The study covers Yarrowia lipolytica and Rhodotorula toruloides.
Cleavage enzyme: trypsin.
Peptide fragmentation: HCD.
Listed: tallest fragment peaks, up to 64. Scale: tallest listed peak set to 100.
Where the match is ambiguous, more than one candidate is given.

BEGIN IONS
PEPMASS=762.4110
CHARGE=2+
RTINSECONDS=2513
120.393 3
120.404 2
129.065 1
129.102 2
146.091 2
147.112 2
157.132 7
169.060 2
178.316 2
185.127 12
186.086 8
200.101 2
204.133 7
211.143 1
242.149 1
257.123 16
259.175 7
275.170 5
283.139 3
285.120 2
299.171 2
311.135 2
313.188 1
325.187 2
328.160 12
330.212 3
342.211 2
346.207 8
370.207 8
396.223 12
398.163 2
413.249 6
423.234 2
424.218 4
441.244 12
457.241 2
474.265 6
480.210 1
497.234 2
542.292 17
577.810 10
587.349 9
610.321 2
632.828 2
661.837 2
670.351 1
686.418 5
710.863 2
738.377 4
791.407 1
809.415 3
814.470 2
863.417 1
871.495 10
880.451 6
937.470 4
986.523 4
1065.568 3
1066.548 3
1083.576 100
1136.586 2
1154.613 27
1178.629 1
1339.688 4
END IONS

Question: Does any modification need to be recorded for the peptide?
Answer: No.

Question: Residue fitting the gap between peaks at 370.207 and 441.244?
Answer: Here the gap is 71.037, a match for alanine (A) with its residue mass of 71.037.

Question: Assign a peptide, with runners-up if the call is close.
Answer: LAGQAPDGQVLQAAGK
Confidence: high, 99%

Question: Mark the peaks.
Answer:
int. AG	129.065
y1-18	129.102
y1	147.112
a2	157.132
b2	185.127
int. GQ	186.086
int. QA	200.101
y2	204.133
b3	242.149
int. AGQ	257.123
y3	275.170
int. LQA	313.188
int. AGQA	328.160
a4	342.211
y4	346.207
b4	370.207
int. PDGQ	398.163
a5	413.249
b5-18	423.234
b5-17	424.218
b5	441.244
y5-17	457.241
y5	474.265
int. PDGQV	497.234
y11(2+)	542.292
y12(2+)	577.810
y6	587.349
int. PDGQVL	610.321
y13-18(2+)	632.828
y14-17(2+)	661.837
y14(2+)	670.351
y7	686.418
y8	814.470
y9	871.495
b10	937.470
y10	986.523
y11-18	1065.568
y11-17	1066.548
y11	1083.576
y12	1154.613
y14	1339.688

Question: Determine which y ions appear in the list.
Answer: y1, y2, y3, y4, y5, y6, y7, y8, y9, y10, y11, y12 and y14.

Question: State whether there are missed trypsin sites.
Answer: It has none.